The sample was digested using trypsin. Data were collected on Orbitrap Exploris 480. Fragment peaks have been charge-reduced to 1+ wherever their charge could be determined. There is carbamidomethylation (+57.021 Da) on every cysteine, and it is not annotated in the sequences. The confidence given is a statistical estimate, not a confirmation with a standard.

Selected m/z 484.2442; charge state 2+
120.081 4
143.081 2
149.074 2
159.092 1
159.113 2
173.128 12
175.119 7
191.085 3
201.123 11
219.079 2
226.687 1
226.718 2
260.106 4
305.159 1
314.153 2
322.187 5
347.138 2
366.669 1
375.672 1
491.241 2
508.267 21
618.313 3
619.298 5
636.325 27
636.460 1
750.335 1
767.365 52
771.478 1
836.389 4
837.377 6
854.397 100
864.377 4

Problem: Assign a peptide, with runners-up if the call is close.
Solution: ISMQWFR, near certain

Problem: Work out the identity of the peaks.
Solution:
- y1, 175.12
- y2, 322.19
- y3, 508.27
- y4, 636.33
- y5, 767.37
- y6, 854.40
- b2, 201.12
- y2-NH3, 305.16
- y3-NH3, 491.24
- y4-H2O, 618.31
- y4-NH3, 619.30
- y5-NH3, 750.34
- y5-NH3++, 375.67
- y6-H2O, 836.39
- y6-NH3, 837.38
- b3-H2O, 314.15
- a2, 173.13
- internal-SM-CO, 191.09
- internal-SM, 219.08
- internal-MQ, 260.11
- internal-SMQ, 347.14
- Imm-F, 120.08
- Imm-W, 159.09